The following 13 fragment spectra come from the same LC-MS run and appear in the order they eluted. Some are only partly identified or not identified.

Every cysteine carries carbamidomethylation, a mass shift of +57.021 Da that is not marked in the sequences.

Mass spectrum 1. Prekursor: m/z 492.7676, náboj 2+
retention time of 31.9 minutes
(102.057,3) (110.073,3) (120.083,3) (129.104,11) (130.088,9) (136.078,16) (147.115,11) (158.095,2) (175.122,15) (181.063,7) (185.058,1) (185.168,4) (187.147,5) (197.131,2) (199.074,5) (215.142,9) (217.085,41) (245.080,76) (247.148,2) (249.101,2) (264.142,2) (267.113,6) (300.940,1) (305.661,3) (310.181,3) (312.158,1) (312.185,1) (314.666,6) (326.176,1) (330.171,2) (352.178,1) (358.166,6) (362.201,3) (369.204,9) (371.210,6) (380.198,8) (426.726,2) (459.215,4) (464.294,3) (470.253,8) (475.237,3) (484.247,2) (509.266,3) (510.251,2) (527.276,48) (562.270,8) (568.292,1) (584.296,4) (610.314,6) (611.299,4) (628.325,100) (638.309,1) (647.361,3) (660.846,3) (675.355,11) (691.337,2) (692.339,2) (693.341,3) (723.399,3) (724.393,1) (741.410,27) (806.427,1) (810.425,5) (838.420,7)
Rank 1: FREELYK
Estimated confidence: 90%
Modified residues: none
Calculated monoisotopic mass: 983.5076 Da
Bond coverage: 3 of 6
Protein match: Lipid II isoglutaminyl synthase (glutamine-hydrolyzing) subunit MurT (murT, A0A1D2LSK5)
Order not shown by the fragments: F1-E4
Matched peaks: y1 147.115; y2 310.181; b4 562.270; b5 675.355; b6 838.420; y1-H2O 129.104; y1-NH3 130.088; a5 647.361; a6 810.425; E immonium 102.057; F immonium 120.083; Y immonium 136.078

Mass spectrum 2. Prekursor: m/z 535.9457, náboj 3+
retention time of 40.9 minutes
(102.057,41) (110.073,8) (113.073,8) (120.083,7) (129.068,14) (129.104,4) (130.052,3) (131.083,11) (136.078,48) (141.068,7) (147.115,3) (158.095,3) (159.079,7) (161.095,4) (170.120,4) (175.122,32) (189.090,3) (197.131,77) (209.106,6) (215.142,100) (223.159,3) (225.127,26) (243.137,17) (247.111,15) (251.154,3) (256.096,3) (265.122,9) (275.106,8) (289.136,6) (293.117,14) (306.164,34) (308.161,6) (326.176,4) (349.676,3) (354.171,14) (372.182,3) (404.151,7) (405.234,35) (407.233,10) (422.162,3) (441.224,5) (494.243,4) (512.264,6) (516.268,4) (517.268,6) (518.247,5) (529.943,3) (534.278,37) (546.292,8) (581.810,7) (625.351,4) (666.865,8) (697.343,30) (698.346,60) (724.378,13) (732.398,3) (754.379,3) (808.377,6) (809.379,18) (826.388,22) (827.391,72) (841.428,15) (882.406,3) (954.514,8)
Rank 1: GTDGLAHISELAHER
Estimated confidence: 99%
Modified residues: none
Calculated monoisotopic mass: 1604.7907 Da
Bond coverage: 10 of 14
Protein match: Polyribonucleotide nucleotidyltransferase (pnp, A0A1D2KHP7)
Order not shown by the fragments: G1-T2, G4-L5, S9-E10, H13-E14
Matched peaks: y1 175.122; y3 441.224; y4 512.264; y5 625.351; y7 841.428; y8 954.514; y9 2+ 546.292; y10 2+ 581.810; y12 2+ 666.865; y13 2+ 724.378; b2 159.079; y1-NH3 158.095; b2-H2O 141.068; b3-H2O 256.096; a2 131.083; prec-H2O 3+ 529.943; E immonium 102.057; H immonium 110.073

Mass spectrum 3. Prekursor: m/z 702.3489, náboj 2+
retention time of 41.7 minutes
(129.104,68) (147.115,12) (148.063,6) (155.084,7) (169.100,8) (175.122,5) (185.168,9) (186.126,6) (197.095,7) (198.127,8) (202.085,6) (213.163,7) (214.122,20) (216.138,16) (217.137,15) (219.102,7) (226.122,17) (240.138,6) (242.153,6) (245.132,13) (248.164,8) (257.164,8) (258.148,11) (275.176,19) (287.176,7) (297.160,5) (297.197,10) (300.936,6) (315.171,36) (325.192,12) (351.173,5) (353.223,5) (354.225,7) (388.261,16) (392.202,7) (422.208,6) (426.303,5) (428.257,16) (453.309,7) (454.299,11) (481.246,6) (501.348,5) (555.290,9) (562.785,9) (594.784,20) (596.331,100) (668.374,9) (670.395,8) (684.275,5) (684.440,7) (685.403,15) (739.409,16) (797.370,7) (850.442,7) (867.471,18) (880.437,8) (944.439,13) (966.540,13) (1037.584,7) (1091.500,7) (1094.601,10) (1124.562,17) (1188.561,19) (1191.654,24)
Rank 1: SKPFFLECTM(ox)K
Estimated confidence: 90%
Modified residues: oxidation on M10
Calculated monoisotopic mass: 1402.6625 Da
Bond coverage: 6 of 10
Protein match: Cof-type HAD-IIB family hydrolase (BTBSAS_40133, A0A291KEW8)
Order not shown by the fragments: S1-K2, E7-M10
Matched peaks: y1 147.115; y5 684.275; y6 797.370; y7 944.439; y8 1091.500; y9 1188.561; y9 2+ 594.784; b2 216.138; y1-H2O 129.104; y7-CH4SO 880.437; y9-CH4SO 1124.562; y9-CH4SO 2+ 562.785; b2-H2O 198.127

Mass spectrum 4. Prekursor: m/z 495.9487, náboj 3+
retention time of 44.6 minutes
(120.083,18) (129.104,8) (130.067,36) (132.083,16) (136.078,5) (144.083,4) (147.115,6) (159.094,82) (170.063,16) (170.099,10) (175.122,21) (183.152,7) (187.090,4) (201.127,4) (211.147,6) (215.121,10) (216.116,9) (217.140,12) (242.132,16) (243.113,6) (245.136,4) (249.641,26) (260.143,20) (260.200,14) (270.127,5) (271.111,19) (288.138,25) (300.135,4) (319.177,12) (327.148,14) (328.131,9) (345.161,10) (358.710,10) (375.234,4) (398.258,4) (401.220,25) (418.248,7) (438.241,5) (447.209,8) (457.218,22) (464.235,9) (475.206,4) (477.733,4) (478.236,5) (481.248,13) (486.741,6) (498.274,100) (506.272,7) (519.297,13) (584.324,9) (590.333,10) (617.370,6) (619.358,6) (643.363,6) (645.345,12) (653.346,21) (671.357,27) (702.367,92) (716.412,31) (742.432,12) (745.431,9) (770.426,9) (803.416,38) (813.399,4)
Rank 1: RIQGESVPLMDIK
Estimated confidence: 90%
Modified residues: none
Calculated monoisotopic mass: 1484.8021 Da
Bond coverage: 8 of 12
Protein match: Septum site-determining protein MinD (minD, A0A1D2KDS7)
Order not shown by the fragments: R1-Q3, G4-E5, M10-D11
Matched peaks: y1 147.115; y2 260.200; y4 506.272; y5 619.358; y6 716.412; y6 2+ 358.710; b3 398.258; b5 584.324; b6 671.357; b7 770.426; y1-H2O 129.104; b6-H2O 653.346; a6 643.363; a7 742.432
Probable co-eluting peptide: WTGFPPER/2 at m/z 495.25, with y1 175.122; b2 288.138; b3 345.161; y3 401.220; y4 498.274; y5 645.345; y6 702.367; y7 803.416

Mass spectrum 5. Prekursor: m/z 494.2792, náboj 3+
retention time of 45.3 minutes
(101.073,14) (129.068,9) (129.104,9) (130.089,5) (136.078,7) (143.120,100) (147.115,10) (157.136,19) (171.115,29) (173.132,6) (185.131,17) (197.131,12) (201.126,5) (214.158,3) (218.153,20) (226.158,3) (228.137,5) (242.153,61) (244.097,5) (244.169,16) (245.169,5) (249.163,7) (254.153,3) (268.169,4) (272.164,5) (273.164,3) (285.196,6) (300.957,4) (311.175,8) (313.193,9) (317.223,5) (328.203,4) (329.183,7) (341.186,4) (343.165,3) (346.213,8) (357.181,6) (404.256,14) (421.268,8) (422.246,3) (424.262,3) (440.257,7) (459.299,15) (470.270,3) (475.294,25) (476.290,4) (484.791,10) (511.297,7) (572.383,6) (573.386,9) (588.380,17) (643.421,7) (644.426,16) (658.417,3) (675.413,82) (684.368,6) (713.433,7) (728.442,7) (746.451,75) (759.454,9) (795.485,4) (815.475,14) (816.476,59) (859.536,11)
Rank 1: LSEQDIHISLTPK
Estimated confidence: 90%
Modified residues: none
Calculated monoisotopic mass: 1479.7933 Da
Bond coverage: 6 of 12
Order not shown by the fragments: E3-I6, I8-T11
Matched peaks: y1 147.115; y2 244.169; y6 658.417; y7 795.485; y12 2+ 684.368; b2 201.126; y1-H2O 129.104; y1-NH3 130.089; y2-H2O 226.158; a2 173.132; Q immonium 101.073
Probable co-eluting peptide: GALASLASVAK/2 at m/z 494.30, with b2 129.068; y2 218.153; b3 242.153; b4 313.193; y3 317.223; y4 404.256; y5 475.294; y6 588.380; y7 675.413; y8 746.451; y9 859.536

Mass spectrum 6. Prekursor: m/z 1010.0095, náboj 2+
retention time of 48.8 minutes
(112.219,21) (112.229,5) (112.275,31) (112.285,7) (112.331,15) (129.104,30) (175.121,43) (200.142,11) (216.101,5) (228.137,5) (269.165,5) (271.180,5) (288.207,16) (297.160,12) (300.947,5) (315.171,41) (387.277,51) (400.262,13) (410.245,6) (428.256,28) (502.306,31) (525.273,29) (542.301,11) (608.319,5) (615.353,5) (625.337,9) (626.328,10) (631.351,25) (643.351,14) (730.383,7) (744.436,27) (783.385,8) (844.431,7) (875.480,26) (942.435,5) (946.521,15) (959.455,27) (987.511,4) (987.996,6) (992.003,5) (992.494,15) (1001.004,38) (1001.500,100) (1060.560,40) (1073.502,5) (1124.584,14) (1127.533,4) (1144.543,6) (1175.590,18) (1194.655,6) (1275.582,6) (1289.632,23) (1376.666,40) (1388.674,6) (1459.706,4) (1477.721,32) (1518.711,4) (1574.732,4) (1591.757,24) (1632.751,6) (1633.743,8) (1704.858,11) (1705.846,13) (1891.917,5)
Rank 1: KADLNTSNDNAMLEDVIR
Estimated confidence: 99%
Modified residues: none
Calculated monoisotopic mass: 2017.9739 Da
Bond coverage: 16 of 17
Order not shown by the fragments: K1-A2
Matched peaks: y1 175.121; y2 288.207; y3 387.277; y4 502.306; y5 631.351; y6 744.436; y7 875.480; y8 946.521; y9 1060.560; y10 1175.590; y11 1289.632; y12 1376.666; y13 1477.721; y14 1591.757; y15 1704.858; b2 200.142; b3 315.171; b4 428.256; b5 542.301; b6 643.351; b7 730.383; b8 844.431; b9 959.455; b10 1073.502; b11 1144.543; b12 1275.582; b13 1388.674; b15 1632.751; y2-NH3 271.180; y13-H2O 1459.706; y14-NH3 1574.732; b3-H2O 297.160; b4-H2O 410.245; b5-NH3 525.273; b6-H2O 625.337; b6-NH3 626.328; b9-NH3 942.435; a4 400.262; a6 615.353; prec-H2O 2+ 1001.004; prec-NH3 2+ 1001.500; int. NT 216.101; int. LN 228.137; b15 M+1 1633.743

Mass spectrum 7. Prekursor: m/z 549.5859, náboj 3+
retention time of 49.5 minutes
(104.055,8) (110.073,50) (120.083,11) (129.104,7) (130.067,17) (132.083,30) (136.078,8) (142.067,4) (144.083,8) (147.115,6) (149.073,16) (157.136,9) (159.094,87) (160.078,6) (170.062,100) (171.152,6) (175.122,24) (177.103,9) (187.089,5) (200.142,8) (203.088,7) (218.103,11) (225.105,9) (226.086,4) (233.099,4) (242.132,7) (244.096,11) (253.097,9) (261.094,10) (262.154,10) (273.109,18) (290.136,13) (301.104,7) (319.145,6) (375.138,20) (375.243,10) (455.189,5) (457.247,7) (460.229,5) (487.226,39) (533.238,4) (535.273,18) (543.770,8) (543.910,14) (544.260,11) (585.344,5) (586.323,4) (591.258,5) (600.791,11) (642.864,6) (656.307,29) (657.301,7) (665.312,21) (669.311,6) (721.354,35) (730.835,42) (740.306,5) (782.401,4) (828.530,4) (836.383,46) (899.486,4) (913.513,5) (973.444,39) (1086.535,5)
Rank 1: WMENIHDWCISR
Estimated confidence: 99%
Modified residues: only the fixed ones
Calculated monoisotopic mass: 1645.7130 Da
Bond coverage: 11 of 11
Protein match: Valine--tRNA ligase (valS, A0A291C1F8)
Order not shown by the fragments: none
Matched peaks: y1 175.122; y2 262.154; y3 375.243; y4 535.273; y5 721.354; y6 836.383; y7 973.444; y7 2+ 487.226; y8 1086.535; y8 2+ 543.770; y9 2+ 600.791; y10 2+ 665.312; y11 2+ 730.835; y10-H2O 2+ 656.307; b7-NH3 2+ 455.189; a2 290.136; prec-NH3 3+ 543.910; int. EN-H2O 226.086; int. ME-CO 233.099; int. EN 244.096; int. HD 253.097; int. ME 261.094; int. MEN 375.138; M immonium 104.055; H immonium 110.073; W immonium 159.094

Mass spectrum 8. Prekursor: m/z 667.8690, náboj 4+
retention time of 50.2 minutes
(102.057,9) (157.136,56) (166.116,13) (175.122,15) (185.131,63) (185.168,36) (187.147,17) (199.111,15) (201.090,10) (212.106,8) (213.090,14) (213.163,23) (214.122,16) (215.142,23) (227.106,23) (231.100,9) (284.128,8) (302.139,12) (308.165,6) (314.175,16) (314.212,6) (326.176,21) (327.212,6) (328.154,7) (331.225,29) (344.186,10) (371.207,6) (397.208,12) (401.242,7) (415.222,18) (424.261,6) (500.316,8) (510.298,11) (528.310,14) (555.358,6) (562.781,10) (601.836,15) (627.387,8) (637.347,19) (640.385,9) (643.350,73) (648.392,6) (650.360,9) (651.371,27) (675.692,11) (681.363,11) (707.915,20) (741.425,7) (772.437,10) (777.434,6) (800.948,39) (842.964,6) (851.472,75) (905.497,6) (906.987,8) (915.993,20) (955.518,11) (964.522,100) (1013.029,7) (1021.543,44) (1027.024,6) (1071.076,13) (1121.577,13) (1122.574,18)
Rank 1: LAETLVNPETGEIVASKDEILDRR
Estimated confidence: 99%
Modified residues: none
Calculated monoisotopic mass: 2667.4079 Da
Bond coverage: 16 of 23
Protein match: DNA-directed RNA polymerase subunit beta (rpoB, A0A1D2JV75)
Order not shown by the fragments: L1-A2, A15-D18, E19-D22
Matched peaks: y1 175.122; y2 331.225; y2 2+ 166.116; y6 2+ 401.242; y10 2+ 601.836; y11 2+ 651.371; y12 2+ 707.915; y13 2+ 772.437; y14 2+ 800.948; y15 2+ 851.472; y16 2+ 915.993; y17 2+ 964.522; y17 3+ 643.350; y18 2+ 1021.543; y18 3+ 681.363; y19 2+ 1071.076; b2 185.131; b3 314.175; b4 415.222; b5 528.310; b7 741.425; y15-NH3 2+ 842.964; y16-H2O 2+ 906.987; y17-H2O 2+ 955.518; y18-NH3 2+ 1013.029; b5-H2O 510.298; a2 157.136; a5 500.316; int. LV-CO 185.168; int. TL-CO 187.147; int. PE-CO 199.111; int. AE 201.090; int. NP 212.106; int. ET-H2O 213.090; int. LV 213.163; int. VN 214.122; int. TL 215.142; int. PE 227.106; int. ET 231.100; int. AET-H2O 284.128; int. AET 302.139; int. TLV 314.212; int. ETL-H2O 326.176; int. PET 328.154; int. ETL 344.186; int. LVNP 424.261; E immonium 102.057

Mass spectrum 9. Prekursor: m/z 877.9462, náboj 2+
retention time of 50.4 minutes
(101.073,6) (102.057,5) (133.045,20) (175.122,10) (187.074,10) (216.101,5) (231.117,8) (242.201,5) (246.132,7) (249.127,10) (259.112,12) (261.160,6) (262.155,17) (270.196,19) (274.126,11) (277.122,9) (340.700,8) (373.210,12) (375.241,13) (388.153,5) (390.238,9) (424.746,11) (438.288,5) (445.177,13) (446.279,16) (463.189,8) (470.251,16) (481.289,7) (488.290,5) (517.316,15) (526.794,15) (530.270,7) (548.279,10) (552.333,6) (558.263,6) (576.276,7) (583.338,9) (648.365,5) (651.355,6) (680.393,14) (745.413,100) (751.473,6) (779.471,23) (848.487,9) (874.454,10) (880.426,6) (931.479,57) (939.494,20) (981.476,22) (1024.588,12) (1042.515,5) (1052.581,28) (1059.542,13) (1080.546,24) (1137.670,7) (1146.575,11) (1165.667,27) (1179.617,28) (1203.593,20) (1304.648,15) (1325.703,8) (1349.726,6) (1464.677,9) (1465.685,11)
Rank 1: EFEGIVVTNDYNLNK
Estimated confidence: 99%
Modified residues: none
Calculated monoisotopic mass: 1753.8523 Da
Bond coverage: 10 of 14
Protein match: PIN/TRAM domain-containing protein (BTBSAS_270005, A0A1D2JVE8)
Order not shown by the fragments: E1-F2, N9-D10, N12-L13, N14-K15
Matched peaks: y2 261.160; y4 488.290; y5 651.355; y7 880.426; y8 981.476; y9 1080.546; y10 1179.617; y12 1349.726; b2 277.122; b4 463.189; b5 576.276; b2-H2O 259.112; b3-H2O 388.153; b4-H2O 445.177; b5-H2O 558.263; a1 102.057; a2 249.127; a5 548.279
Probable co-eluting peptide: RLPANQVCILCTGSQGEPMAALSR/3 at m/z 877.12, with y1 175.122; y2 262.155; b2 270.196; y3 375.241; b4 438.288; y4 446.279; y5 517.316; b5 552.333; b6 680.393; y7 745.413; y8 874.454; y9 931.479; b8 939.494; b9 1052.581; y10 1059.542; y11 1146.575; b10 1165.667; y12 1203.593; y13 1304.648; b11 1325.703; y14 1464.677

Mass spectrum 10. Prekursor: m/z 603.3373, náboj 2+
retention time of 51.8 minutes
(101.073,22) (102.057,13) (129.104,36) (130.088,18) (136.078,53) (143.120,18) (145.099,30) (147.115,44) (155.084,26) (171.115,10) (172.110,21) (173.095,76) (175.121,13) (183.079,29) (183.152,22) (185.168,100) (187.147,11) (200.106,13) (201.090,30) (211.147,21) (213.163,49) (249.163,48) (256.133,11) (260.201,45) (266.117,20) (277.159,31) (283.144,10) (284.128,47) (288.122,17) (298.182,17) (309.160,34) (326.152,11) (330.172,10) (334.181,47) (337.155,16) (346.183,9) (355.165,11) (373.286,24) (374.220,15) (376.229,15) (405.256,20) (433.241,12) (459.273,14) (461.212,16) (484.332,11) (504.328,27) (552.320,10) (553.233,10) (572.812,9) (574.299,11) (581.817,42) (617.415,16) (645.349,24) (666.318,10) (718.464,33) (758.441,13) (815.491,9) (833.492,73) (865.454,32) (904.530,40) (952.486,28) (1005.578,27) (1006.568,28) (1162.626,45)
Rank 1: EATADTLMILK
Estimated confidence: 99%
Modified residues: none
Calculated monoisotopic mass: 1204.6373 Da
Bond coverage: 9 of 10
Protein match: TatD family deoxyribonuclease (CNY62_06120, A0A1D2KFH0)
Order not shown by the fragments: E1-A2
Matched peaks: y1 147.115; y2 260.201; y3 373.286; y4 504.328; y5 617.415; y6 718.464; y7 833.492; y8 904.530; y9 1005.578; b2 201.090; y1-H2O 129.104; y1-NH3 130.088; b2-H2O 183.079; b3-H2O 284.128; b4-H2O 355.165; a1 102.057; a2 173.095; int. TAD 288.122; int. DTL 330.172; int. TLM 346.183; int. TLMI 459.273; int. DTLM 461.212
Probable co-eluting peptide: LVYIGVPLSPTDYNKK/3 at m/z 603.01, with b2 213.163; b3 376.229; y4 552.320; y7 865.454; y8 952.486; y10 1162.626

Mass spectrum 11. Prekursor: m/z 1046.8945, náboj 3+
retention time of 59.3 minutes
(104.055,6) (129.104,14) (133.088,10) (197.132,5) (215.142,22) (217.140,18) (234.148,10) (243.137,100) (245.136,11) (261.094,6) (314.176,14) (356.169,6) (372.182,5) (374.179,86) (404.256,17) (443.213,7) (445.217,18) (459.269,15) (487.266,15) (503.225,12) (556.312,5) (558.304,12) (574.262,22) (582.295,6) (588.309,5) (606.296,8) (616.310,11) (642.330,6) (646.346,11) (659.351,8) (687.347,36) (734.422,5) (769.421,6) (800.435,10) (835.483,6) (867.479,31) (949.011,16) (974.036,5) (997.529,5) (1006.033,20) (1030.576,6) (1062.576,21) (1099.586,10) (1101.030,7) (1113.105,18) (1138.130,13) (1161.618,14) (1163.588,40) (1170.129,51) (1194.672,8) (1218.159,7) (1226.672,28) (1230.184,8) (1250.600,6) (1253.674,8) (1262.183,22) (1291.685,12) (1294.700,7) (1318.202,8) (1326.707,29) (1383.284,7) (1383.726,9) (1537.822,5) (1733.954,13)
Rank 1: LEMIEAINTLNYPVFVKPANM(ox)GSSVGISK
Estimated confidence: 99%
Modified residues: oxidation on M21
Calculated monoisotopic mass: 3137.6141 Da
Bond coverage: 17 of 28
Protein match: D-alanine--D-alanine ligase (ddl, A0A1D2KKK7)
Order not shown by the fragments: L1-E2, P13-V14, F15-V16, P18-M21, G22-V25, G26-I27, S28-K29
Matched peaks: y2 234.148; y4 404.256; y8 734.422; y12 1163.588; y12 2+ 582.295; y13 1291.685; y13 2+ 646.346; y15 1537.822; y15 2+ 769.421; y17 1733.954; y17 2+ 867.479; y18 2+ 949.011; y19 2+ 1006.033; y20 2+ 1062.576; y21 2+ 1113.105; y22 2+ 1170.129; y23 2+ 1226.672; y24 2+ 1262.183; y25 2+ 1326.707; b2 243.137; b3 374.179; b4 487.266; b5 616.310; b6 687.347; b7 800.435; y1-H2O 129.104; y12-CH4SO 1099.586; y17-CH4SO 2+ 835.483; y19-CH4SO 2+ 974.036; y20-CH4SO 2+ 1030.576; y22-CH4SO 2+ 1138.130; y22-NH3 2+ 1161.618; y23-CH4SO 2+ 1194.672; y23-NH3 2+ 1218.159; y24-CH4SO 2+ 1230.184; y24-NH3 2+ 1253.674; y25-CH4SO 2+ 1294.700; y25-NH3 2+ 1318.202; b3-H2O 356.169; a2 215.142; a4 459.269; a6 659.351; int. PV 197.132; int. MI-CO 217.140; int. MI 245.136; int. EM 261.094; int. IEA 314.176; int. MIEA 445.217; int. EMIE 503.225; M immonium 104.055

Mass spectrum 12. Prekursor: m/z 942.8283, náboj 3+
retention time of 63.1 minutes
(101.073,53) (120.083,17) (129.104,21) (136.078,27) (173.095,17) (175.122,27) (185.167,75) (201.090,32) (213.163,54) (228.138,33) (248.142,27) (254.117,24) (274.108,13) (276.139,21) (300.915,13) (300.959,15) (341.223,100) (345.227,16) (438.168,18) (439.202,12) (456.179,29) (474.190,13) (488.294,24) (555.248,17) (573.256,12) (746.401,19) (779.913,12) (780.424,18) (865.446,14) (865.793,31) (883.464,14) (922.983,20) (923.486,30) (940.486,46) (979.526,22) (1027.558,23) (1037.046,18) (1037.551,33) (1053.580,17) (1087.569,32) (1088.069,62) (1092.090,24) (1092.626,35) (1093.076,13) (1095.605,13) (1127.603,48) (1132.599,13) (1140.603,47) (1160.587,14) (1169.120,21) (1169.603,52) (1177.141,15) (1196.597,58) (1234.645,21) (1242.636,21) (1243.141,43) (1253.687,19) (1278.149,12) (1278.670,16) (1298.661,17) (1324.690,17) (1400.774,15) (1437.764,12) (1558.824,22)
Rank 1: EAASDVAEGADFLIIKPAM(ox)AYMDIIR
Estimated confidence: 50%
Runners-up: EAASDVAEGADFLIIKPAMAYM(ox)DIIR - 40%
Protein match: Delta-aminolevulinic acid dehydratase (hemB, A0A291KIZ4)
Matched peaks, taking the likeliest candidate: y1 175.122; y10 1196.597; y11 1324.690; y12 1437.764; y18 2+ 1027.558; y19 2+ 1092.090; y20 2+ 1127.603; y21 2+ 1177.141; y22 2+ 1234.645; y23 2+ 1278.149; b2 201.090; b5 474.190; b6 573.256; y10-CH4SO 1132.599; y20-CH4SO 2+ 1095.605; b3-H2O 254.117; b5-H2O 456.179; b6-H2O 555.248; a2 173.095; int. ASD 274.108; F immonium 120.083; Y immonium 136.078
Probable co-eluting peptide: LVQFYTDLNTAGTFISLGHNTWGLR/3 at m/z 942.16, with b2 213.163; b3 341.223; y3 345.227; b4 488.294; y6 746.401; y7 883.464; y8 940.486; y9 1053.580; y10 1140.603; y11 1253.687; y14 1558.824

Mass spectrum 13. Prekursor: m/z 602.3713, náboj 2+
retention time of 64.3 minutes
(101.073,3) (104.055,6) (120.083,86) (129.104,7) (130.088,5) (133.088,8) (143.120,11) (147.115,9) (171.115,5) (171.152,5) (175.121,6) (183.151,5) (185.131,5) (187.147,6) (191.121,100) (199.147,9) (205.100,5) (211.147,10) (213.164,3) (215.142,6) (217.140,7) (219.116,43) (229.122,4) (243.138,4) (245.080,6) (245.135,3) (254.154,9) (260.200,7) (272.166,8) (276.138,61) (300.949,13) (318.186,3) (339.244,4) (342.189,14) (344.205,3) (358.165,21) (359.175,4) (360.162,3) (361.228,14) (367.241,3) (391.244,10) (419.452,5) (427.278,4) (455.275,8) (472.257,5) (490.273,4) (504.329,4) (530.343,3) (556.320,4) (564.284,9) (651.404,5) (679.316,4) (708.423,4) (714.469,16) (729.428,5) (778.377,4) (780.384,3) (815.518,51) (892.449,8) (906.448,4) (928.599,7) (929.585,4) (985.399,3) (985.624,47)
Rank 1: AFGLTIPLMLK
Estimated confidence: 99%
Modified residues: none
Calculated monoisotopic mass: 1202.7097 Da
Bond coverage: 8 of 10
Order not shown by the fragments: A1-F2, I6-P7
Matched peaks: y1 147.115; y2 260.200; y3 391.244; y4 504.329; y6 714.469; y7 815.518; y8 928.599; y9 985.624; b2 219.116; b3 276.138; b5 490.273; y1-H2O 129.104; y1-NH3 130.088; a2 191.121; int. GL-CO 143.120; int. GL 171.115; int. IP-CO 183.151; int. LT-CO 187.147; int. FG 205.100; int. IP 211.147; int. LT 215.142; int. LM-CO 217.140; int. LM 245.135; int. GLT-H2O 254.154; int. GLT 272.166; int. FGL 318.186; int. PLM 342.189; int. IPLM 455.275; M immonium 104.055; F immonium 120.083

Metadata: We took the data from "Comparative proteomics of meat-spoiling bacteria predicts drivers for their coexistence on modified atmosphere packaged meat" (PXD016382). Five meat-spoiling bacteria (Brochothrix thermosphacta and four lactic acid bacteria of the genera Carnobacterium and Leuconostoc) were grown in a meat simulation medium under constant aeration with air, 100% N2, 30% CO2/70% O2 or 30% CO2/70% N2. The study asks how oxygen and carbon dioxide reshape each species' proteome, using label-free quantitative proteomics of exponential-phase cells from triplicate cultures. Protease used: trypsin. The instrument was Q Exactive HF-X, and the fragmentation method was HCD.